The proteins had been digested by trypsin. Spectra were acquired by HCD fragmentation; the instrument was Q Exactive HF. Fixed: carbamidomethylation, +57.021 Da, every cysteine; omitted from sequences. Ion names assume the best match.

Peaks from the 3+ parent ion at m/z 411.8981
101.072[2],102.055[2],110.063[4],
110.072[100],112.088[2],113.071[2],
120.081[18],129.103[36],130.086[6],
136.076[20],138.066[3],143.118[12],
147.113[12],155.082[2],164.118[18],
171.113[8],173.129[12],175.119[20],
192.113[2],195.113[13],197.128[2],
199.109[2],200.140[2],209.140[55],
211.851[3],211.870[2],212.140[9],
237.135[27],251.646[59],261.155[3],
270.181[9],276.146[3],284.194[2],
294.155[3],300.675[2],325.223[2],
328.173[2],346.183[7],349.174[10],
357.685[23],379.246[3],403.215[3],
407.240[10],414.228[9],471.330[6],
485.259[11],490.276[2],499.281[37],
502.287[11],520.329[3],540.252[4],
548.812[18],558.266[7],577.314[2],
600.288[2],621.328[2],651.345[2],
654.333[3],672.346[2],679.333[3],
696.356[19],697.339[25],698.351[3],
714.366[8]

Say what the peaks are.
y(1) +R 175.119 | y(4) +GNR 502.287 | y(4)++ 251.646 | y(6) +PD 714.366 | y(6)++ 357.685 | y(7)++ +I 414.228 | y(9)++ +GI 499.281 | y(10)++ +V 548.812 | b(2) +HV 237.135 | b(3) +G 294.155 | b(4) +I 407.240 | b(5) +I 520.329 | y(4)-NH3 485.259 | y(5)-NH3 600.288 | y(6)-H2O 696.356 | y(6)-NH3 697.339 | y(6)-NH3++ 349.174 | y(9)-H2O++ 490.276 | b(3)-H2O 276.146 | a(2) 209.140 | a(4) 379.246 | int. GI-CO 143.118 | int. GI 171.113 | int. VGI 270.181 | int. GNR 328.173 | int. PDGNR 540.252 | immonium H 110.072 | immonium R-NH3 112.088

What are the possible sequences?
HVGIIPDGNRR (0.99)

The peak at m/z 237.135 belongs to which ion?
Identity of m/z 237.135: b(2) - the first 2 residues (HV), charge 1+.

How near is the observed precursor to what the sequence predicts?
Theoretical m/z 411.8985; mass error -1.1 ppm.